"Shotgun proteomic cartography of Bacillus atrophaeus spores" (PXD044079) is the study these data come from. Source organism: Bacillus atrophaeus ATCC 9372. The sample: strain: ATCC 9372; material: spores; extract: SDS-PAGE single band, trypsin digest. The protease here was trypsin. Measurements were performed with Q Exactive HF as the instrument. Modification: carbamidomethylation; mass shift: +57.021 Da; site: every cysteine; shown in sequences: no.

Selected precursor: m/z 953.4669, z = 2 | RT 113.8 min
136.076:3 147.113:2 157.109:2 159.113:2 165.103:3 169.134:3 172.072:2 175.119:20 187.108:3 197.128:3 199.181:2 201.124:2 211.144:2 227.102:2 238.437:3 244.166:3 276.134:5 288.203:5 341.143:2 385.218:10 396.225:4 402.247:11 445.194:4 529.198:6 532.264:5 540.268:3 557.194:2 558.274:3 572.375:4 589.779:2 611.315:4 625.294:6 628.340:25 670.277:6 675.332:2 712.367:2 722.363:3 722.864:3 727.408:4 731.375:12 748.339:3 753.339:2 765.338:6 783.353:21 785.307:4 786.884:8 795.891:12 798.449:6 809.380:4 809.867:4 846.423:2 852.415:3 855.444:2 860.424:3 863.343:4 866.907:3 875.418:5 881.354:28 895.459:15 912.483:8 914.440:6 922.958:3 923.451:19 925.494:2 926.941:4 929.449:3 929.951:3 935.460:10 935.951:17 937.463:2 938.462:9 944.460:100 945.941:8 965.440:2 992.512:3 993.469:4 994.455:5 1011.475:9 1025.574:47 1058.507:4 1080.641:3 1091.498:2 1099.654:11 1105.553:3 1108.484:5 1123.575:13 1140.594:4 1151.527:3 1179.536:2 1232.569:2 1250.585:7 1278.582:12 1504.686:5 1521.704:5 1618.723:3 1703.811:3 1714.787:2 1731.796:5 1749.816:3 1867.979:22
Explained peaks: y1 at 175.119, y2 at 288.203, y3 at 402.247, y5 at 628.340, y6 at 727.408, y7 at 798.449, y8 at 912.483, y9 at 1025.574, y10++ at 589.779, y11++ at 625.294, y13++ at 731.375, y14++ at 795.891, y15++ at 860.424, b2 at 187.108, b4 at 445.194, b5 at 558.274, b8 at 881.354, b9 at 994.455, b10 at 1108.484, b11 at 1179.536, b12 at 1278.582, b14 at 1504.686, b15 at 1618.723, b16 at 1731.796, y1-H2O at 157.109, y3-NH3 at 385.218, y5-NH3 at 611.315, y8-NH3 at 895.459, y11-NH3 at 1232.569, y13-H2O++ at 722.363, y13-NH3++ at 722.864, y14-H2O++ at 786.884, b5-H2O at 540.268, b8-H2O at 863.343, b16-NH3 at 1714.787, a2 at 159.113, a11 at 1151.527, a12 at 1250.585, a16 at 1703.811, precursor-H2O++ at 944.460, internal-VP-CO at 169.134, internal-VP at 197.128, internal-PE at 227.102, internal-PEN at 341.143
Match: SVEELVADLNAVPENIR with a calcium ion in place of two protons (+37.947 Da) (unlocalised)
Chance of being right: 0.90
Alternative assignments: -
Organism: Bacillus atrophaeus | Neutral mass: 1904.919 Da